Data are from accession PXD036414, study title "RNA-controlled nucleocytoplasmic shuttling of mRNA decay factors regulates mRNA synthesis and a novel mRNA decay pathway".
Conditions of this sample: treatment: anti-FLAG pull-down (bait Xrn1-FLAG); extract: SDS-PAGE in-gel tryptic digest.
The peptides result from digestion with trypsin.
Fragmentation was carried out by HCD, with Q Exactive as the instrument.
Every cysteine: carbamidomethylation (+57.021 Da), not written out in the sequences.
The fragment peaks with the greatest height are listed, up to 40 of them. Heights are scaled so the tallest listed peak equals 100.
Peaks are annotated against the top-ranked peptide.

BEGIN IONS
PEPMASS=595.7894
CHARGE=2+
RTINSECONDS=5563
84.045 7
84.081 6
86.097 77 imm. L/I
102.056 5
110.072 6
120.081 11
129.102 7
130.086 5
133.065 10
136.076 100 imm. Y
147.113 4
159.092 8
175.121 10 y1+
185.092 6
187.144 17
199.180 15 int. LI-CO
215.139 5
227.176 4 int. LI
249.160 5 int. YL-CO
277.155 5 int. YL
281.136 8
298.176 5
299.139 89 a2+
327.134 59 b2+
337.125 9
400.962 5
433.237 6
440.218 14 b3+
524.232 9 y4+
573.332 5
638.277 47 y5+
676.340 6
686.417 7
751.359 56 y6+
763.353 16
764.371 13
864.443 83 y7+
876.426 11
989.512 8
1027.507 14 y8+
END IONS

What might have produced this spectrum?
YYLINSMMR - 0.99

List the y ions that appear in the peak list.
y1, y4, y5, y6, y7 and y8.